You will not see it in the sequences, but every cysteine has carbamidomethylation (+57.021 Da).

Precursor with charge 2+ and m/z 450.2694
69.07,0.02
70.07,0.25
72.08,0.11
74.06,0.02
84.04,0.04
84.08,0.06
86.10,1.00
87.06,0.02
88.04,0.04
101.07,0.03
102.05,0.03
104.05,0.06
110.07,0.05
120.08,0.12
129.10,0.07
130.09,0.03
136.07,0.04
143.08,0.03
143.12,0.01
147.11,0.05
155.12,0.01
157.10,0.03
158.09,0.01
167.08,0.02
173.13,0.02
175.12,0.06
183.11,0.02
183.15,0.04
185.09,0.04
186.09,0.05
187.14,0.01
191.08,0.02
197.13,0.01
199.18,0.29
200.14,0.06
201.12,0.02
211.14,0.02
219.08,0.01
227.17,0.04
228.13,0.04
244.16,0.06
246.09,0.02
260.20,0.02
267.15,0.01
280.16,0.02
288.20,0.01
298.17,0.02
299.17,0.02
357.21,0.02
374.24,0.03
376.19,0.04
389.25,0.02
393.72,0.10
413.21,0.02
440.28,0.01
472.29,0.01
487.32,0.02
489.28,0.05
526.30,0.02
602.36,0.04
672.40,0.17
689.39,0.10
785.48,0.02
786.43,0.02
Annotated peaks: immonium P at 70.07; immonium E-H2O at 84.04; immonium K-NH3 at 84.08; immonium L/I at 86.10; immonium E at 102.05; y1-H2O at 129.10; y1-NH3 at 130.09; y1 at 147.11; internal PS-CO at 157.10; internal PS-H2O at 167.08; internal SI-CO at 173.13; internal SI-H2O at 183.11; a2 at 183.15; internal PS at 185.09; internal SI at 201.12; b2 at 211.14; b3-H2O at 280.16; b3 at 298.17; y7²⁺ at 393.72; y4 at 489.28; y5 at 602.36; y6 at 689.39
Assignment: LPSIREGK (confidence 55%); or LPSLLSNR (confidence 20%)
The fragments do not clearly separate these candidates.
Measured neutral mass: 898.524 Da
Likely interfering peptide: LIGQLNLK, charge 2, m/z 449.79; its peaks: b2 at 227.17; y2 at 260.20; y3 at 374.24; y4 at 487.32; y6 at 672.40; y7 at 785.48

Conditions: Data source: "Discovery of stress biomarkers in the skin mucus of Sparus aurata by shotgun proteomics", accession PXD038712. The sample was prepared from Sparus aurata. Sample details: material: skin mucus; treatment: hypoxia. Enzyme used for proteolysis: trypsin. MS/MS acquired on Q Exactive.